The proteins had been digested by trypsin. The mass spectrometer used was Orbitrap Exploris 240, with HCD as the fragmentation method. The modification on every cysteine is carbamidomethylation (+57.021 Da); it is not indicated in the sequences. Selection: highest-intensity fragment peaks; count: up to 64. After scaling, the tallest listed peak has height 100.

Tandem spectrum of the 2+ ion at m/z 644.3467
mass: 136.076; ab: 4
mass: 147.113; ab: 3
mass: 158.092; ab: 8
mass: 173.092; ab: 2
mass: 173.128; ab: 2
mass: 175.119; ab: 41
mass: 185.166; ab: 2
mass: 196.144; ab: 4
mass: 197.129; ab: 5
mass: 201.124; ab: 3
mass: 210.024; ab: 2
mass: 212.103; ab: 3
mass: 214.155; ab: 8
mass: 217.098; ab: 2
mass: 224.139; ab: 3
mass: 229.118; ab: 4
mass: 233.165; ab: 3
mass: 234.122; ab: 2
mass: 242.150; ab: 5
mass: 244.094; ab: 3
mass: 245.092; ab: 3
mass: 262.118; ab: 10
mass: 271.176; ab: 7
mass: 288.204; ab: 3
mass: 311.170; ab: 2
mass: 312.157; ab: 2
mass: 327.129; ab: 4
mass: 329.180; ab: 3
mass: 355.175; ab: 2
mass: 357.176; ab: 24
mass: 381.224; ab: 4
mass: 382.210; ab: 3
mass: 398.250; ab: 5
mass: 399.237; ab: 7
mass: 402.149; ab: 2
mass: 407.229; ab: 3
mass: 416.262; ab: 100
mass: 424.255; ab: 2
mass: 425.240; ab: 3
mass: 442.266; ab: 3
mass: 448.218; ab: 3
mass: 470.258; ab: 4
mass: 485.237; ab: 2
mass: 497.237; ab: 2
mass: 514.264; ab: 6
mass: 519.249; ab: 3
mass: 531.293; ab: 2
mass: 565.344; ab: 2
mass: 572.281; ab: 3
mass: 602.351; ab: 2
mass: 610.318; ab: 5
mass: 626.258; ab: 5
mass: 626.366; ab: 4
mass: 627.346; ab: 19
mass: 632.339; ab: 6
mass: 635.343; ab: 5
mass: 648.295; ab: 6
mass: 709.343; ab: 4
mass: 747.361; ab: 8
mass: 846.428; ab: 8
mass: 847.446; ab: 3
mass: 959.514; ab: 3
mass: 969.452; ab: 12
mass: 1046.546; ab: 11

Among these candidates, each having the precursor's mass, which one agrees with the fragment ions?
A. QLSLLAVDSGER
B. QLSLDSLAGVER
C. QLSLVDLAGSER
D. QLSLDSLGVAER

Candidate C, QLSLVDLAGSER.

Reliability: confident, 99%
Identified fragments: 158.092 is y1-NH3, 175.119 is y1, 214.155 is a2, 224.139 is b2-H2O, 242.150 is b2, 311.170 is b3-H2O, 312.157 is b3-NH3, 329.180 is b3, 357.176 is int DLAG, 424.255 is b4-H2O, 425.240 is b4-NH3, 442.266 is b4, 448.218 is y4, 519.249 is y5, 632.339 is y6, 635.343 is precursor-H2O++, 747.361 is y7, 846.428 is y8, 959.514 is y9, 1046.546 is y10